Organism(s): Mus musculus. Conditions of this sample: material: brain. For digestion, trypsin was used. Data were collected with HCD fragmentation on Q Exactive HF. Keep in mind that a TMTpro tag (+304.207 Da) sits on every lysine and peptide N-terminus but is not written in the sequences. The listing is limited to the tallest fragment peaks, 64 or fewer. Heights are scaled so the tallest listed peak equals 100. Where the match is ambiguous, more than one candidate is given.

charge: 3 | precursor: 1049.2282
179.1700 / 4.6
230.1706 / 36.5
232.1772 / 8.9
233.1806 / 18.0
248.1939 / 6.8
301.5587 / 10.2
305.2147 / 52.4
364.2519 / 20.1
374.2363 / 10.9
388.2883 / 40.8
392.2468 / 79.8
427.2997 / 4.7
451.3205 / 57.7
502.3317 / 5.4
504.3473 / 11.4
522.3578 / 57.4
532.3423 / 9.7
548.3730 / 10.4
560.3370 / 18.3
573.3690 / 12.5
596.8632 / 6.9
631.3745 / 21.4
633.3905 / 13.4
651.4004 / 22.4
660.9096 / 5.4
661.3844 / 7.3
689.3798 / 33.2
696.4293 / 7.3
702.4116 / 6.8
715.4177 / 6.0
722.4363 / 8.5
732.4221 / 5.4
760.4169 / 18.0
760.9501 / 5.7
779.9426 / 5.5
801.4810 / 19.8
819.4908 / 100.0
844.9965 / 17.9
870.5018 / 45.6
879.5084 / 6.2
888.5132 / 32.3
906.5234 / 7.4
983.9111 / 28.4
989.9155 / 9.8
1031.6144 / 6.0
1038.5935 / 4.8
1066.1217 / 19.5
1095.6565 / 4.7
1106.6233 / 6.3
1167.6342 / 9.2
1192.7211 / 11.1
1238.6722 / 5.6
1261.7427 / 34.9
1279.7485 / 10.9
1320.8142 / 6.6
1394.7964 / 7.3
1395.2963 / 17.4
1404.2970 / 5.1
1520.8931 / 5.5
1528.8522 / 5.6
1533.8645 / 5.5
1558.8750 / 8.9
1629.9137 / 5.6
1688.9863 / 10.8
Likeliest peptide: SPAEAKS(ph)PAEAKS(ph)PAEAK (confident, 99%)
Formula: C107[13C]28H227N25[15N]8O46P2; Matched intensity: 66%; Cleavages seen: 10 of 17; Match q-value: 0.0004; Source protein: Neurofilament heavy polypeptide (Nefh, P19246); Precursor neutral mass: 3144.663 Da; Order taken from the database: P2-A3, S7-S13
Explained peaks:
179.1700 / 4.6 = unknown
230.1706 / 36.5 = unknown
232.1772 / 8.9 = unknown
233.1806 / 18.0 = unknown
248.1939 / 6.8 = unknown
301.5587 / 10.2 = unknown
305.2147 / 52.4 = tag ion
364.2519 / 20.1 = a1
374.2363 / 10.9 = unknown
388.2883 / 40.8 = unknown
392.2468 / 79.8 = b1
427.2997 / 4.7 = unknown
451.3205 / 57.7 = y1
502.3317 / 5.4 = unknown
504.3473 / 11.4 = y2-H2O
522.3578 / 57.4 = y2
532.3423 / 9.7 = a3
548.3730 / 10.4 = unknown
560.3370 / 18.3 = b3
573.3690 / 12.5 = unknown
596.8632 / 6.9 = b6++
631.3745 / 21.4 = b7-H3PO4++
633.3905 / 13.4 = y3-H2O
651.4004 / 22.4 = y3
660.9096 / 5.4 = y7-H3PO4++
661.3844 / 7.3 = a4
689.3798 / 33.2 = b4
696.4293 / 7.3 = y8-H3PO4++
702.4116 / 6.8 = unknown
715.4177 / 6.0 = b9-H3PO4++
722.4363 / 8.5 = y4
732.4221 / 5.4 = a5
760.4169 / 18.0 = b5
760.9501 / 5.7 = y9-H3PO4++
779.9426 / 5.5 = b10-H3PO4++
801.4810 / 19.8 = y5-H2O
819.4908 / 100.0 = y5
844.9965 / 17.9 = y11-H3PO4++
870.5018 / 45.6 = unknown
879.5084 / 6.2 = unknown
888.5132 / 32.3 = y6-H3PO4
906.5234 / 7.4 = unknown
983.9111 / 28.4 = unknown
989.9155 / 9.8 = unknown
1031.6144 / 6.0 = b12-H3PO4++
1038.5935 / 4.8 = unknown
1066.1217 / 19.5 = unknown
1095.6565 / 4.7 = unknown
1106.6233 / 6.3 = unknown
1167.6342 / 9.2 = unknown
1192.7211 / 11.1 = b6
1238.6722 / 5.6 = unknown
1261.7427 / 34.9 = b7-H3PO4
1279.7485 / 10.9 = unknown
1320.8142 / 6.6 = y7-H3PO4
1394.7964 / 7.3 = unknown
1395.2963 / 17.4 = unknown
1404.2970 / 5.1 = unknown
1520.8931 / 5.5 = y9-H3PO4
1528.8522 / 5.6 = unknown
1533.8645 / 5.5 = unknown
1558.8750 / 8.9 = b10-H3PO4
1629.9137 / 5.6 = b11-H3PO4
1688.9863 / 10.8 = y11-H3PO4